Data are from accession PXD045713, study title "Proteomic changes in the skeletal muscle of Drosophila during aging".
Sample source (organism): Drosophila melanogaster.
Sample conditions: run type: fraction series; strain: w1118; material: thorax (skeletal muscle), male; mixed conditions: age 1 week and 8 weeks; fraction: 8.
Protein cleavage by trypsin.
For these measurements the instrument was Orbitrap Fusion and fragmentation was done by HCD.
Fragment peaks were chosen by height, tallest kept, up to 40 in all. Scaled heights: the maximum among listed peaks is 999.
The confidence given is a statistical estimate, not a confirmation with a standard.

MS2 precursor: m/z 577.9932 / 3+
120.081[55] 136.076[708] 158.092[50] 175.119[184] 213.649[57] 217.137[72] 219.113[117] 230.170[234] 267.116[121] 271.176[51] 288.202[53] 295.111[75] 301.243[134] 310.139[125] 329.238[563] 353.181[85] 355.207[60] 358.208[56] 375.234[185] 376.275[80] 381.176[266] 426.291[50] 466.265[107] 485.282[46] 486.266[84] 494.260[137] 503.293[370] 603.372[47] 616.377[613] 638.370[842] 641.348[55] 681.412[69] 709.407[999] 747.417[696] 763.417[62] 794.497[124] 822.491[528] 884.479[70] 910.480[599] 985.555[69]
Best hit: [+229.1629]-VPPDALYMLQSIR 99%
Precursor mass error: -0.8 ppm
Explained intensity: 90%
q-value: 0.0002
From protein: Neuropathy target esterase sws (sws, Q9U969)
Location: 161-173
Neutral mass: 1730.958 Da
Residues the ladder does not order: P3-D4
Annotation:
mz,ion
136.076,immonium Y
158.092,y1-NH3
175.119,y1
230.170,cleaved tag
267.116,YM-CO internal
271.176,y2-NH3
288.202,y2
295.111,YM internal
301.243,a1
310.139,PPD internal
329.238,b1
358.208,y3-NH3
375.234,y3
381.176,PPDA internal
426.291,b2
485.282,y4-H2O
486.266,y4-NH3
494.260,PPDAL internal
503.293,y4
616.377,y5
638.370,b4
681.412,a5
709.407,b5
747.417,y6
794.497,a6
822.491,b6
910.480,y7
985.555,b7